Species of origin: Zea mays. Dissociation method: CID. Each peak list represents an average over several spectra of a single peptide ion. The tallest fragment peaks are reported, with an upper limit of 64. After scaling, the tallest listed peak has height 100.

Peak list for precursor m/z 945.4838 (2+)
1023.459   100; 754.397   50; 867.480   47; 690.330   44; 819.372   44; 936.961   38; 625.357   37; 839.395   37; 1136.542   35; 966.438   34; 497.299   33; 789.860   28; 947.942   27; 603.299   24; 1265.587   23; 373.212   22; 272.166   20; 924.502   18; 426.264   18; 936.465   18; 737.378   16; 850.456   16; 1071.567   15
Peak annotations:
y2: 272.17
y3: 373.21
b4: 426.26
b5: 497.30
y5: 603.30
b6: 625.36
y6: 690.33
b7-NH3: 737.38
b7: 754.40
y14 2+: 789.86
y7: 819.37
y15 2+: 839.40
b8-NH3: 850.46
b8: 867.48
b9: 924.50
parent-H2O 2+: 936.47
parent-NH3 2+: 936.96
y8: 966.44
y9: 1023.46
b10: 1071.57
y10: 1136.54
y11: 1265.59
Rank 1: VIVNAQELGFESTETPR
Confidence: 99%
Other possibilities: none close
Monoisotopic mass: 1888.9531 Da; Intensity explained: 96%; Backbone bonds with an ion: 13 of 16; Stretches of unproven order: V1-I2, T13-E14, P16-R17